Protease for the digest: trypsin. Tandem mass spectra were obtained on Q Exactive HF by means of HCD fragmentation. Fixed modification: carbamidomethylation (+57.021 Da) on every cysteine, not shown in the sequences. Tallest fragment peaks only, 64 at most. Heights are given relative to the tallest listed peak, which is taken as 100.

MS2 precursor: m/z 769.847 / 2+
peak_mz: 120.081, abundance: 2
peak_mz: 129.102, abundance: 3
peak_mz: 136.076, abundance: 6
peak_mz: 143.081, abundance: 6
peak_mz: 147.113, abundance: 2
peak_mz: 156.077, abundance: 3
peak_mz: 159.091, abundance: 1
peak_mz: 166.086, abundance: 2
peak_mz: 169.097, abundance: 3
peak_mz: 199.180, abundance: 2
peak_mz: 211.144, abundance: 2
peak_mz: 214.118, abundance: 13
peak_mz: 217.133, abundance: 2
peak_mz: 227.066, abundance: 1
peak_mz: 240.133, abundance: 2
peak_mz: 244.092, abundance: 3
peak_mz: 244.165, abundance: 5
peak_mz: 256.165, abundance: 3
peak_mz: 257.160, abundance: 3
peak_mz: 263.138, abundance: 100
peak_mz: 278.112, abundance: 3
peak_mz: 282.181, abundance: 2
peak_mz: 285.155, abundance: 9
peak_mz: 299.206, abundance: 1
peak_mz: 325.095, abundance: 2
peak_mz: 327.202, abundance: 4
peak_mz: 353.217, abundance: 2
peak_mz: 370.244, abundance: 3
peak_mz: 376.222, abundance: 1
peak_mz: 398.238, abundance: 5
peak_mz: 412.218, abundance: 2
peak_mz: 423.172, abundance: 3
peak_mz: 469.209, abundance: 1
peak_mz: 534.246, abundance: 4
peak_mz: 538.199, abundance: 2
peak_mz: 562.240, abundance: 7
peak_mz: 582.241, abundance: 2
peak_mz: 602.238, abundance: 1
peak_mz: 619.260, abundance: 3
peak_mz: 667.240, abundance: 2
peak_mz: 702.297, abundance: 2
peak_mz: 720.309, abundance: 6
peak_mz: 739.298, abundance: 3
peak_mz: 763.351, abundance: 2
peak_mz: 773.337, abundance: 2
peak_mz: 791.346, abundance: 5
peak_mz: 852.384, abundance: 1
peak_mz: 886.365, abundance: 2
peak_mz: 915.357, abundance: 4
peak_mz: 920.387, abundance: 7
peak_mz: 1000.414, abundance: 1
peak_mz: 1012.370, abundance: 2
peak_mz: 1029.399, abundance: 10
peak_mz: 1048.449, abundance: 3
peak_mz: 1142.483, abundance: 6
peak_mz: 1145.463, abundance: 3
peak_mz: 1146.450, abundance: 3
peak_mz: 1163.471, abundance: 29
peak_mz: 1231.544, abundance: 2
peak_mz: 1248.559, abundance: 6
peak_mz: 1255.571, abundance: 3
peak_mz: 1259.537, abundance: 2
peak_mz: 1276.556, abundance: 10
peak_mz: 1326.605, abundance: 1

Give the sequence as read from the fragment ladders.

Neutral precursor mass: 1537.679 Da, from m/z 769.847 at charge 2+.

The y series is read from the C-terminus and starts from water plus a proton (19.018):
y1 166.086: +147.068 = F
y2 263.138: +97.052 = P
y3 376.222: +113.084 = L/I
Spacing between the final y ion and MH+: 1162.46 = a gap that this step does not resolve

We read the b series from the N-terminus, starting from a proton (1.007):
b2 278.112: +277.105 = a gap (could be N + Y, in either order)
b4 562.240: +284.128 = a gap (could be F + H, in either order)
b5 619.260: +57.020 = G
b6 720.309: +101.049 = T
b7 791.346: +71.037 = A
b8 920.387: +129.041 = E
b9 1048.449: +128.062 = Q
b10 1163.471: +115.022 = D
b11 1276.556: +113.085 = L/I
Step from the last b ion to MH+ less water: 244.12 = a gap (could be F + P, or L/I + M, in either order)

Partial sequence: (277.105 Da)(284.128 Da)GTAEQDLPF. Mass does not tell L from I, so L stands for either.

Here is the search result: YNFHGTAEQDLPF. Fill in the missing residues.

YN weighs 277.106, for the gap of 277.105.
FH weighs 284.127, for the gap of 284.128.
The whole peptide comes to 1537.684 Da, against 1537.679 measured.

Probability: 0.99
Peaks accounted for: 263.14 (y2); 1163.47 (b10); 1276.56 (b11); 920.39 (b8); 562.24 (b4); 720.31 (b6); 136.08 (imm(Y)); 1248.56 (a11); 791.35 (b7); 534.25 (a4); 1145.46 (b10-H2O); 1048.45 (b9); 1146.45 (b10-NH3); 619.26 (b5); 244.09 (internal QD); 278.11 (b2); 120.08 (imm(F)); 773.34 (b7-H2O); 582.24 (b10^2); 211.14 (internal LP); 1259.54 (b11-NH3); 763.35 (a7); 166.09 (y1); 702.30 (b6-H2O); 602.24 (b5-NH3); 376.22 (y3)